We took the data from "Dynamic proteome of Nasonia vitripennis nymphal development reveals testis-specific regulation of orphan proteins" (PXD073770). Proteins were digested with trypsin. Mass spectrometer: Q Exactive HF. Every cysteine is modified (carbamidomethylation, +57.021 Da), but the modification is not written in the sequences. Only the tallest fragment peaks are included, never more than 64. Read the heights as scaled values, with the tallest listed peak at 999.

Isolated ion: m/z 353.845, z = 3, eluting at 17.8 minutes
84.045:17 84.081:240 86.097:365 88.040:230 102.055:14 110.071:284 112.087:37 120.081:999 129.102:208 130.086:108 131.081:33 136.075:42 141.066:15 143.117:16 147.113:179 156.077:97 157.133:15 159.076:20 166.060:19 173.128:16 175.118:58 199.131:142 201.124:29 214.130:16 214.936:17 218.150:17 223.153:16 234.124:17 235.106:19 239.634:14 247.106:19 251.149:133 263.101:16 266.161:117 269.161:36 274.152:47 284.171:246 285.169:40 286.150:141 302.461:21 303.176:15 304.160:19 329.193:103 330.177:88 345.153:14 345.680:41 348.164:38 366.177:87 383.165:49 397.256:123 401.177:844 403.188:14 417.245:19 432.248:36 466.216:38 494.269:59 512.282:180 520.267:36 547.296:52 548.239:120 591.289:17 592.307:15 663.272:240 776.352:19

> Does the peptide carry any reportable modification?
Nope.

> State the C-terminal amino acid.
It is lysine (K).

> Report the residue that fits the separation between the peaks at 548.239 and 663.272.
The interval measures 115.033 and matches aspartate (D), residue mass 115.027.

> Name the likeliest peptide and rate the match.
REDFDLHK, confident, 99%

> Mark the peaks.
imm(E-H2O) at 84.045; imm(K-NH3) at 84.081; imm(L/I) at 86.097; imm(D) at 88.040; imm(E) at 102.055; imm(H) at 110.071; imm(R-NH3) at 112.087; imm(F) at 120.081; y1-H2O at 129.102; y1-NH3 at 130.086; y1 at 147.113; y3 2+ at 199.131; internal LH-CO at 223.153; internal DF-CO at 235.106; internal LH at 251.149; internal DF at 263.101; y2-H2O at 266.161; y2 at 284.171; b2 at 286.150; y5 2+ at 330.177; parent-NH3 3+ at 348.164; internal DLH at 366.177; b3-H2O at 383.165; y3 at 397.256; b3 at 401.177; y4-H2O at 494.269; y4 at 512.282; b4 at 548.239; b5 at 663.272; b6 at 776.352

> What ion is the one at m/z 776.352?
The peak at m/z 776.352 comes from b6, that is, the first 6 residues (REDFDL), charge 1+.